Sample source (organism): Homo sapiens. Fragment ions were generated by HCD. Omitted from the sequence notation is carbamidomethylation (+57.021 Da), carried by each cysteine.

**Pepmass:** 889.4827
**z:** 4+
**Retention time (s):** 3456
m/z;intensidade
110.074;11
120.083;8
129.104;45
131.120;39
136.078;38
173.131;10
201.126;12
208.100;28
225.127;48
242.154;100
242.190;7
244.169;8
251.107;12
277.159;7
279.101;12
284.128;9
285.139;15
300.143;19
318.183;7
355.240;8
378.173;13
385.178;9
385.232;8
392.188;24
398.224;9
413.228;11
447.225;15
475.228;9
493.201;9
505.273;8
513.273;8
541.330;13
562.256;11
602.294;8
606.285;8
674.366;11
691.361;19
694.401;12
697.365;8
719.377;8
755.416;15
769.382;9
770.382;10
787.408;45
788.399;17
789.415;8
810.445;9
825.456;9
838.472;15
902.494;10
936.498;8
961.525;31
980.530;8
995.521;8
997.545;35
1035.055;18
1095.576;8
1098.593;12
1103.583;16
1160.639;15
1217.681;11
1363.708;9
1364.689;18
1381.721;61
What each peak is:
318.183,y3
447.225,y4
562.256,y5
787.408,y7
961.525,y18^2+
1035.055,y19^2+
242.154,b2
355.240,b3
129.104,y1-H2O
770.382,y7-NH3
697.365,y13-H2O^2+
225.127,b2-NH3
284.128,int PGE
378.173,int DYV
392.188,int LDY
398.224,int IHF
493.201,int DYVD
505.273,int DLYL
110.074,imm H
120.083,imm F
136.078,imm Y
Assignment: LQLDYVDLYLIHFPVSVKPGEEVIPKDENGK, probability 90%
Elemental formula: C165H256N38O49
Monoisotopic mass: 3553.8708 Da
Precursor error: +8.7 ppm
Backbone bonds with an ion: 8 of 30
Order not fixed by the main ion series: L1-Q2, D4-H12, P14-I24, P25-K26, N29-K31